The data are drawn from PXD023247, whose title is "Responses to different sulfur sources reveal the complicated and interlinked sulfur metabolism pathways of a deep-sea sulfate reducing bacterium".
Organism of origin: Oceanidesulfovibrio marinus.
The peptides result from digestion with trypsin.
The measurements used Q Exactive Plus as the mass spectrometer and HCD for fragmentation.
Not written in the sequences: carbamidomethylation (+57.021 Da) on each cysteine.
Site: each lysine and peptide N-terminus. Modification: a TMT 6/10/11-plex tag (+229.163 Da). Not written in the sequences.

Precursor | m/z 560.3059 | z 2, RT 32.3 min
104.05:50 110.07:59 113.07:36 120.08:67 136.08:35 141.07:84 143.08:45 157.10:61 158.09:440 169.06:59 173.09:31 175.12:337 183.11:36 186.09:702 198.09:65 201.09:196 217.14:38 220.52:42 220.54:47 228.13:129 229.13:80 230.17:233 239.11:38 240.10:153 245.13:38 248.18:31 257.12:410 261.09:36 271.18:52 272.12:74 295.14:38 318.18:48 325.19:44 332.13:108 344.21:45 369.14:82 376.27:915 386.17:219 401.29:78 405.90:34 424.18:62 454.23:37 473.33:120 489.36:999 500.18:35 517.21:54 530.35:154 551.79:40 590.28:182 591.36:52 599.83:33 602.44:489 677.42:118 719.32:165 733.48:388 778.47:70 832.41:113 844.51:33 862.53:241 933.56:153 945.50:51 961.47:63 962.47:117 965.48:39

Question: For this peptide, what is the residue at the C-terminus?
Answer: Arginine, R.

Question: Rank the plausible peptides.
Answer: NMDELLR
ID confidence: 95%

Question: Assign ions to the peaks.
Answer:
  175.12 y1
  401.29 y3
  344.21 b1
  590.28 b3
  719.32 b4
  832.41 b5
  945.50 b6
  158.09 y1-NH3
  271.18 y2-NH3
  551.79 precursor-NH3++
  104.05 immonium M
  230.17 whole tag

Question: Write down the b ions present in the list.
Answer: b1, b3, b4, b5 and b6.

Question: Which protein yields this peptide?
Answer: Peroxiredoxin (DQK91_00535, A0A6P1ZPG7), residues 149 to 155.

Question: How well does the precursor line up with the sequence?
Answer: The calculated value is m/z 560.3051, and the resulting error is +1.4 ppm.